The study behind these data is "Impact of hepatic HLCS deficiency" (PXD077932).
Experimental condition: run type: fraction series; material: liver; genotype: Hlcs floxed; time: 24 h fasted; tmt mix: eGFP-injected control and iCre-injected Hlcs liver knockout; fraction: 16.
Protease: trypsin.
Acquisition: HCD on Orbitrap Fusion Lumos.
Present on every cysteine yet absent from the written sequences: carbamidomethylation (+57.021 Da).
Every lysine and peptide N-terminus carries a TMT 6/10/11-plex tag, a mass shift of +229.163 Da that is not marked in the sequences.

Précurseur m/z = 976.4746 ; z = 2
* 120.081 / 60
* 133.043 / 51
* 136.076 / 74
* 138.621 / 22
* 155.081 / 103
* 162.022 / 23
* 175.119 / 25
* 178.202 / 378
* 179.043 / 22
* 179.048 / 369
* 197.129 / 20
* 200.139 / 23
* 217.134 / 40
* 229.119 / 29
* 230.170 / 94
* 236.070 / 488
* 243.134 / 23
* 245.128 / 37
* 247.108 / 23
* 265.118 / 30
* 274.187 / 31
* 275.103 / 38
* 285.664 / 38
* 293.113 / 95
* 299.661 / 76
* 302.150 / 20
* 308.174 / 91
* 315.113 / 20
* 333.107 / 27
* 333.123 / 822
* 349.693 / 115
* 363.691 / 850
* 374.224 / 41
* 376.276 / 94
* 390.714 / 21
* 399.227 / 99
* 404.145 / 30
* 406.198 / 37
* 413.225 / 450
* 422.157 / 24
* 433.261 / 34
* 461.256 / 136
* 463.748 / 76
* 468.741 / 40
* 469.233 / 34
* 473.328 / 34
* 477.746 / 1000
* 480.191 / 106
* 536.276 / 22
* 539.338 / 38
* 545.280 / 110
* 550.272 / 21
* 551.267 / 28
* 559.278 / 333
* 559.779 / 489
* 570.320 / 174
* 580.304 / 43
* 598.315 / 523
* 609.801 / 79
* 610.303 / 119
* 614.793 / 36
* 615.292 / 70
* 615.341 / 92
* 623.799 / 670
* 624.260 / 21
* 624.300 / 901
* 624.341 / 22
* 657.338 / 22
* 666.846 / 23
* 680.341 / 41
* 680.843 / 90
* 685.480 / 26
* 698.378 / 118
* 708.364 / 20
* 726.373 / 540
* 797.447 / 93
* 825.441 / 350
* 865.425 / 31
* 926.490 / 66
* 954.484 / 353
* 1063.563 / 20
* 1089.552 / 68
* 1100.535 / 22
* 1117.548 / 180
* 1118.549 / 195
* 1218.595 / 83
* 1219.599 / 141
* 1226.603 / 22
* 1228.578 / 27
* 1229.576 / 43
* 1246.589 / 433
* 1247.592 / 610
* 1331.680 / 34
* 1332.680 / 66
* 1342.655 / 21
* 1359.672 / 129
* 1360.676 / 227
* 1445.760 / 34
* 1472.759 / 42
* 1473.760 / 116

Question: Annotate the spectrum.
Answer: 120.081 is imm(F); 133.043 is imm(C(cam)); 136.076 is imm(Y); 155.081 is internal PG; 179.048 is y1; 217.134 is internal FP-28; 229.119 is internal VE; 230.170 is tag ion; 236.070 is y2; 243.134 is internal EI; 245.128 is internal FP; 265.118 is internal EY-28; 275.103 is internal EY-18; 293.113 is internal EY; 302.150 is internal FPG; 315.113 is y3-18; 333.123 is y3; 374.224 is b2; 404.145 is internal EYE-18; 406.198 is internal YEI; 422.157 is internal EYE; 433.261 is a3; 461.256 is b3; 468.741 is b7-18^2; 469.233 is b7-17^2; 477.746 is b7^2; 480.191 is y4; 550.272 is b8-18^2; 559.278 is b8^2; 570.320 is a4; 580.304 is b4-18; 598.315 is b4; 614.793 is b9-18^2; 615.292 is b9-17^2; 623.799 is b9^2; 624.300 is b9^2+i; 680.341 is b10^2; 698.378 is a5; 708.364 is b5-18; 726.373 is b5; 797.447 is a6; 825.441 is b6; 926.490 is a7; 954.484 is b7; 1089.552 is a8; 1117.548 is b8; 1118.549 is b8+i; 1218.595 is a9; 1228.578 is b9-18; 1246.589 is b9; 1247.592 is b9+i; 1331.680 is a10; 1342.655 is b10-17; 1359.672 is b10; 1472.759 is b11

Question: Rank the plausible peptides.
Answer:
#1 GSSHQVEYEILFPGC: firm